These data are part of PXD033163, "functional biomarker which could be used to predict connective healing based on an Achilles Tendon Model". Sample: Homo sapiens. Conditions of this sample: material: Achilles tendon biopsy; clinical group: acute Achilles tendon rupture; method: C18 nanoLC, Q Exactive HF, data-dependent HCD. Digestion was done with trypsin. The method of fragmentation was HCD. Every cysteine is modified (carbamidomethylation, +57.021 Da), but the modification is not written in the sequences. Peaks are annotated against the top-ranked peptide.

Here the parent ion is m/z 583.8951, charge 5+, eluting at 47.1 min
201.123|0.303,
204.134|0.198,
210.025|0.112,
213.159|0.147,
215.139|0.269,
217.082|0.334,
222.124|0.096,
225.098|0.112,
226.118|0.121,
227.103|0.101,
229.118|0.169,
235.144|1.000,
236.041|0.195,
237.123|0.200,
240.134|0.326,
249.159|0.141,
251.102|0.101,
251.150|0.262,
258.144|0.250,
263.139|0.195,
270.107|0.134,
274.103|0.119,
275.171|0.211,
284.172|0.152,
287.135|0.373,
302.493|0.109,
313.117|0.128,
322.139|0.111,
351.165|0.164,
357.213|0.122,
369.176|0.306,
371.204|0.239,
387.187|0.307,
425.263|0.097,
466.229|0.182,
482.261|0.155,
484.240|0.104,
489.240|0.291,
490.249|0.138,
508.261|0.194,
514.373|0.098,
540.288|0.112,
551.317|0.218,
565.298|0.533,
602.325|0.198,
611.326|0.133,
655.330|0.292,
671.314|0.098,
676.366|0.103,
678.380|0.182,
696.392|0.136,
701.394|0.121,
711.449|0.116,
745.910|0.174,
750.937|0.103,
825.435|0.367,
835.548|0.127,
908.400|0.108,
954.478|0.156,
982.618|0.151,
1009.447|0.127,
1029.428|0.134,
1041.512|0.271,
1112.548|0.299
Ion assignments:
284.17: y2 +HK
371.20: y3 +S
508.26: y4 +H
655.33: y5 +F
825.44: y7 +GL
954.48: y8 +E
1041.51: y9 +S
1112.55: y10 +A
258.14: b2 +EK
387.19: b3 +E
484.24: b4 +P
696.39: b6 +VL
490.25: y4-H2O
240.13: b2-H2O
369.18: b3-H2O
466.23: b4-H2O
565.30: b5-H2O
678.38: b6-H2O
274.10: internal SEG
357.21: internal KDL
Ranked matches: {"EKEPVLTSEDYGKDLVASEGLFHSHK": "90%"}
Mods: none
Formula: C129H199N33O44
Theoretical neutral mass: 2914.4349 Da
Bond coverage: 12 of 25
Protein: Spectrin alpha chain, erythrocytic 1 (SPTA1, P02549)
Location: 282-307
Organism: Homo sapiens
Residues the ladder does not order: E1-K2, V5-L6, T7-V16, G20-L21, H25-K26